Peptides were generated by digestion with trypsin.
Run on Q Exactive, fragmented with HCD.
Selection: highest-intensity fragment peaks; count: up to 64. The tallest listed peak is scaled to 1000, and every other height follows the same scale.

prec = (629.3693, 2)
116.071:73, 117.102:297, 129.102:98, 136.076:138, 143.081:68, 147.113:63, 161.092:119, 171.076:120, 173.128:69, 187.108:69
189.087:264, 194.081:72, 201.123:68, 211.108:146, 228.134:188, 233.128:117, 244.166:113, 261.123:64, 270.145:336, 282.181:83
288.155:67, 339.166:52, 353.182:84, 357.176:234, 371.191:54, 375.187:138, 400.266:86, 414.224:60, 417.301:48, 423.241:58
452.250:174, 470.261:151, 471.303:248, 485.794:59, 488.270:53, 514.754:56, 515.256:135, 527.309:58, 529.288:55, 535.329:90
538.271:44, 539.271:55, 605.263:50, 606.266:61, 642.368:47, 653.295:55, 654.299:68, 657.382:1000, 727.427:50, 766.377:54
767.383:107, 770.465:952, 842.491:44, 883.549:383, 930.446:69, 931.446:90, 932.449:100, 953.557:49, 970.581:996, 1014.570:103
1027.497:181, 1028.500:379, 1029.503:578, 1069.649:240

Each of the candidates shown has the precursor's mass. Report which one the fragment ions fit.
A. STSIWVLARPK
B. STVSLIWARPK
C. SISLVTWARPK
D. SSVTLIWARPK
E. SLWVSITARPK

The peptide is STVSLIWARPK (B).

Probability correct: 99%
Annotation: [(147.113, "y(1)+ +K"), (244.166, "y(2)+ +P"), (400.266, "y(3)+ +R"), (471.303, "y(4)+ +A"), (657.382, "y(5)+ +W"), (770.465, "y(6)+ +I"), (883.549, "y(7)+ +L"), (970.581, "y(8)+ +S"), (485.794, "y(8)++"), (1069.649, "y(9)+ +V"), (535.329, "y(9)++"), (189.087, "b(2)+ +ST"), (288.155, "b(3)+ +V"), (375.187, "b(4)+ +S"), (488.270, "b(5)+ +L"), (1014.570, "b(9)+"), (129.102, "y(1)-H2O+"), (953.557, "y(8)-NH3+"), (171.076, "b(2)-H2O+"), (270.145, "b(3)-H2O+"), (357.176, "b(4)-H2O+"), (470.261, "b(5)-H2O+"), (161.092, "a(2)+"), (173.128, "internal-TV-CO"), (187.108, "internal-VS"), (201.123, "internal-TV"), (414.224, "internal-WAR"), (527.309, "internal-IWAR")]